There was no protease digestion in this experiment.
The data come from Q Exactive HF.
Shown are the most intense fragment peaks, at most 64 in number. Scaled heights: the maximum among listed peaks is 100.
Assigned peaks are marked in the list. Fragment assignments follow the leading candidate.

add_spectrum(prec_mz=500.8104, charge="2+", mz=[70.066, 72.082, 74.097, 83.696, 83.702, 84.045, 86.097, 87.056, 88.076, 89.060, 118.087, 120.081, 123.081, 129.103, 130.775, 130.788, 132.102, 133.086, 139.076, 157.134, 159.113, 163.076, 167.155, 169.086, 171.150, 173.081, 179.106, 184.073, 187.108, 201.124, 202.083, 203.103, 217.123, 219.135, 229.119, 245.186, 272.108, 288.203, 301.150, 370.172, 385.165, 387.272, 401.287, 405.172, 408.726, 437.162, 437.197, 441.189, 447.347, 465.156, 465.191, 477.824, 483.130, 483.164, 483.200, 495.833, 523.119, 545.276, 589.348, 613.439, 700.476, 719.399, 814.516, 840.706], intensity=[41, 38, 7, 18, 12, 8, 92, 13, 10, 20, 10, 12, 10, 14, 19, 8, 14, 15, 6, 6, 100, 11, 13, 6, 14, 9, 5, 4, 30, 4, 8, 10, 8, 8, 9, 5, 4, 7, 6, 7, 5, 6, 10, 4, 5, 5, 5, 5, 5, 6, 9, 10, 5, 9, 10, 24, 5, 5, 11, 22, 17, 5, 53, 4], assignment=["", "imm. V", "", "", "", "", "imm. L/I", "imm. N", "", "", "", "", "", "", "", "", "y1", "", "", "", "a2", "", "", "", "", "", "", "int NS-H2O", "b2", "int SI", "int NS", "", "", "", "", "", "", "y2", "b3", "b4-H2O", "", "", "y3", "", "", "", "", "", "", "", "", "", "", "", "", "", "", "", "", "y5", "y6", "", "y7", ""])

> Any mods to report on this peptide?
No reportable modification.

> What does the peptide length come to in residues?
9 residues in total.

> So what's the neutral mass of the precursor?
Subtract 1.00728 from the m/z and multiply the result by 2: 999.606 Da.

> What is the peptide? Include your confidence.
SVNSIVIRI [very strong]

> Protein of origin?
Bridge-like lipid transfer protein family member 3B (BLTP3B, A0JNW5), residues 128 to 136.

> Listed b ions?
b2 and b3.

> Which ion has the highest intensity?
At m/z 159.113 the ion is a2, which denotes the first 2 residues (SV), charge 1+, minus CO.